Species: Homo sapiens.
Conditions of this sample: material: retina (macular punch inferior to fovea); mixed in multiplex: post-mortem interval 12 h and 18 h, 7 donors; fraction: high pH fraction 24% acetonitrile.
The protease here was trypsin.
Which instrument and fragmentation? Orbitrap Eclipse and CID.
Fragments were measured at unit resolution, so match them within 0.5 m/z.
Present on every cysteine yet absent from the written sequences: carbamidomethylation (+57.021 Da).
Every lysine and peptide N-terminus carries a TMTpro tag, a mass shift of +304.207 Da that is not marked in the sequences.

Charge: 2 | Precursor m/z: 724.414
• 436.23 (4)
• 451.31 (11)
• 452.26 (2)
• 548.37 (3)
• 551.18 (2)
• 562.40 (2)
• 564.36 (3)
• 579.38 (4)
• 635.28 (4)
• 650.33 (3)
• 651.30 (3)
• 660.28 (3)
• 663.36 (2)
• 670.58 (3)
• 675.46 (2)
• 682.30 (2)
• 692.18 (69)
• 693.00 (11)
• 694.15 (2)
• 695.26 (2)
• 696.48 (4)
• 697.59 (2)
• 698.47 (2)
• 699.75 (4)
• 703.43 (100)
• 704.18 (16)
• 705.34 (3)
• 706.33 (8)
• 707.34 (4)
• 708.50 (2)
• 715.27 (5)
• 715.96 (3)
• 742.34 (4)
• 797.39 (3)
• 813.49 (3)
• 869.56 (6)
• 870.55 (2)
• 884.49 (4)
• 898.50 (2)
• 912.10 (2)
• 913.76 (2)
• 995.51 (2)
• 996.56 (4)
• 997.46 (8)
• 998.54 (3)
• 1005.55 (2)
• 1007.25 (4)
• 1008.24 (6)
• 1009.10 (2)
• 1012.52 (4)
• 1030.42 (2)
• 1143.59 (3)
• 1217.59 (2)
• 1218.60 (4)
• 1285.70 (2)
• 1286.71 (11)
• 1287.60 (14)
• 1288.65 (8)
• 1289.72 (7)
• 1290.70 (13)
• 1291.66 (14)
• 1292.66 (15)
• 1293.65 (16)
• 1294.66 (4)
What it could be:
1. MQAAYQK (90%)
Molecular formula: C52[13C]14H108N12[15N]4O17S
Calculated mass: 1446.8150 Da
Share of listed intensity explained: 15%
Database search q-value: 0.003
Protein match: Hemoglobin subunit delta (HBD, P02042)
Residues: 127-133
Protein's organism: Homo sapiens
Neutral mass: 1446.813 Da
Residues the ladder does not order: none
Fragment matches:
• 436.23 (4) "b1"
• 451.31 (11) "y1"
• 452.26 (2) "y1 M+1"
• 548.37 (3) "unassigned"
• 551.18 (2) "unassigned"
• 562.40 (2) "y2-NH3"
• 564.36 (3) "b2"
• 579.38 (4) "y2"
• 635.28 (4) "b3"
• 650.33 (3) "unassigned"
• 651.30 (3) "unassigned"
• 660.28 (3) "unassigned"
• 663.36 (2) "unassigned"
• 670.58 (3) "unassigned"
• 675.46 (2) "unassigned"
• 682.30 (2) "unassigned"
• 692.18 (69) "unassigned"
• 693.00 (11) "unassigned"
• 694.15 (2) "unassigned"
• 695.26 (2) "unassigned"
• 696.48 (4) "unassigned"
• 697.59 (2) "unassigned"
• 698.47 (2) "unassigned"
• 699.75 (4) "unassigned"
• 703.43 (100) "unassigned"
• 704.18 (16) "unassigned"
• 705.34 (3) "unassigned"
• 706.33 (8) "b4"
• 707.34 (4) "b4 M+1"
• 708.50 (2) "unassigned"
• 715.27 (5) "unassigned"
• 715.96 (3) "unassigned"
• 742.34 (4) "y3"
• 797.39 (3) "unassigned"
• 813.49 (3) "y4"
• 869.56 (6) "unassigned"
• 870.55 (2) "unassigned"
• 884.49 (4) "y5"
• 898.50 (2) "unassigned"
• 912.10 (2) "unassigned"
• 913.76 (2) "unassigned"
• 995.51 (2) "y6-NH3"
• 996.56 (4) "unassigned"
• 997.46 (8) "b6"
• 998.54 (3) "b6 M+1"
• 1005.55 (2) "unassigned"
• 1007.25 (4) "unassigned"
• 1008.24 (6) "unassigned"
• 1009.10 (2) "unassigned"
• 1012.52 (4) "y6"
• 1030.42 (2) "unassigned"
• 1143.59 (3) "unassigned"
• 1217.59 (2) "unassigned"
• 1218.60 (4) "unassigned"
• 1285.70 (2) "unassigned"
• 1286.71 (11) "unassigned"
• 1287.60 (14) "unassigned"
• 1288.65 (8) "unassigned"
• 1289.72 (7) "unassigned"
• 1290.70 (13) "unassigned"
• 1291.66 (14) "unassigned"
• 1292.66 (15) "unassigned"
• 1293.65 (16) "unassigned"
• 1294.66 (4) "unassigned"